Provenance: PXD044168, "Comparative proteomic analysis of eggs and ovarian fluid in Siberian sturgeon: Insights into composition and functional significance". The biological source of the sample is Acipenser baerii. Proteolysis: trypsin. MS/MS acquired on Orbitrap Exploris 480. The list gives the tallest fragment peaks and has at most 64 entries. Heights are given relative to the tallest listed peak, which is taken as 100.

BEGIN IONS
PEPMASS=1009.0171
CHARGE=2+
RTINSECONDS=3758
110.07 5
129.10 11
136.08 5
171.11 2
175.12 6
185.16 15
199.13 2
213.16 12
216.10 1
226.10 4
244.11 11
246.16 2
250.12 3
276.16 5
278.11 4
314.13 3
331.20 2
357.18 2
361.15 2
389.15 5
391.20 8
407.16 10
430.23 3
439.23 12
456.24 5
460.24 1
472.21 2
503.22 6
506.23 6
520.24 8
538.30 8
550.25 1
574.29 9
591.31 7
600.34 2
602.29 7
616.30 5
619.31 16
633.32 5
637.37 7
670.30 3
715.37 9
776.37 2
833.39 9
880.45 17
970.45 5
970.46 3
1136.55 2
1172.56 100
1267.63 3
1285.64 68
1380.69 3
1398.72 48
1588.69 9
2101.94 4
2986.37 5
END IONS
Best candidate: IVENYLIYENEVVYTR
Confidence: 99%
Other contenders: -
Mods: none | Elemental formula: C93H141N21O29 | Calculated monoisotopic mass: 2016.0204 Da | Bond coverage: 11 of 15 | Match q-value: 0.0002 | Protein: Zona pellucida AX (ZPAX, A0A1S6PDB2) | Order not fixed by the main ion series: I1-V2, E3-N4, Y8-E9, N10-E11
Fragment assignments: 175.12 -> y(1); 276.16 -> y(2); 439.23 -> y(3); 538.30 -> y(4); 637.37 -> y(5); 880.45 -> y(7); 1172.56 -> y(9); 1285.64 -> y(10); 1398.72 -> y(11); 213.16 -> b(2); 456.24 -> b(4); 619.31 -> b(5); 1267.63 -> y(10)-H2O; 715.37 -> b(6)-NH3; 185.16 -> a(2); 591.31 -> a(5); 250.12 -> internal-NY-CO; 278.11 -> internal-NY; 391.20 -> internal-NYL; 407.16 -> internal-ENY; 506.23 -> internal-VENY; 520.24 -> internal-ENYL; 136.08 -> imm. Y